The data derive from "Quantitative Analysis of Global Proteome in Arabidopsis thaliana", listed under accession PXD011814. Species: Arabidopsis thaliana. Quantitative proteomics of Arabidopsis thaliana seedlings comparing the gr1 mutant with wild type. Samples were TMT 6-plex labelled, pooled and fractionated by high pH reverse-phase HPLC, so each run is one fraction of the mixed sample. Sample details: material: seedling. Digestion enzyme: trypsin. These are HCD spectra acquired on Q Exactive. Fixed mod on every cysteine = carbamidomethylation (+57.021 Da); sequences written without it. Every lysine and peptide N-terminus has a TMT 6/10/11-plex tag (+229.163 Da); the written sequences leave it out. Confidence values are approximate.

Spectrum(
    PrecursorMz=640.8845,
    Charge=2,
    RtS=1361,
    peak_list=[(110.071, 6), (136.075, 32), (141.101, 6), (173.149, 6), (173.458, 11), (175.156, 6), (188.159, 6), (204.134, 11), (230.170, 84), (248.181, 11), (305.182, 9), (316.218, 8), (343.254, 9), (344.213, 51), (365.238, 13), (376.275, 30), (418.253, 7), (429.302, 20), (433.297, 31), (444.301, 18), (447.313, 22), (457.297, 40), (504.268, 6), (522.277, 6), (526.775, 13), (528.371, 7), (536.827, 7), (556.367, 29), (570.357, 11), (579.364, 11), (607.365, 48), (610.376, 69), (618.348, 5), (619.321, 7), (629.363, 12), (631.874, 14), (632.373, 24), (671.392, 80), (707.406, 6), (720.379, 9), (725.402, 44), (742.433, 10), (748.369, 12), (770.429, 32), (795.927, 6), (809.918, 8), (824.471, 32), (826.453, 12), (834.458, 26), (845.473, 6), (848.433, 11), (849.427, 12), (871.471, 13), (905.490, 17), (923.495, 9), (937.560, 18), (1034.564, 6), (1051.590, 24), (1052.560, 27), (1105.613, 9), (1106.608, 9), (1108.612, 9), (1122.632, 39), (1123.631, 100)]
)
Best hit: NLVDYAK, probability 99%
Mass error: +0.2 ppm
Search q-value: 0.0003
Measured neutral mass: 1279.754 Da
Residues the ladder does not order: none
Matched peaks: 376.275 = y1+ +K | 447.313 = y2+ +A | 610.376 = y3+ +Y | 725.402 = y4+ +D | 824.471 = y5+ +V | 937.560 = y6+ +L | 344.213 = b1+ +N | 457.297 = b2+ +L | 556.367 = b3+ +V | 671.392 = b4+ +D | 834.458 = b5+ +Y | 905.490 = b6+ +A | 316.218 = a1+ | 429.302 = a2+ | 528.371 = a3+ | 631.874 = prec-H2O++ | 632.373 = prec-NH3++ | 136.075 = Imm-Y | 230.170 = whole tag